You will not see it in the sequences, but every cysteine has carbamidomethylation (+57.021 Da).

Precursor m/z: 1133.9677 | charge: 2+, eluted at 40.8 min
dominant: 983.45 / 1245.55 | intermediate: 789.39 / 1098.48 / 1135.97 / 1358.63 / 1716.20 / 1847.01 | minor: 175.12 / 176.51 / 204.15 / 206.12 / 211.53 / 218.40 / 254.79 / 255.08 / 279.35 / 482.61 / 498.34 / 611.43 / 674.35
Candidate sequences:
* SAGSDSSDSDLFDGHDEEQIR: fairly high, 90%
Monoisotopic mass: 2265.9258 Da; Intensity explained: 58%; Protein: Isopentenyl-diphosphate delta-isomerase (IDI1, A0A1D8PLI2); Protein positions: 36-56; Neutral mass: 2265.921 Da
Interpreted peaks: y1 at 175.12; y5 at 674.35; y8 at 983.45; y9 at 1098.48; y10 at 1245.55; y11 at 1358.63

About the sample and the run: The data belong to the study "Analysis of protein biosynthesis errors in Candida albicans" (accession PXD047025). The sample analysed here came from Candida albicans. The sample: strain: T0; genotype: wild type; material: cells; medium: YPD; time: exponential phase (OD 1.0-1.5). The protein sample was treated with trypsin for digestion. The instrument was Q Exactive.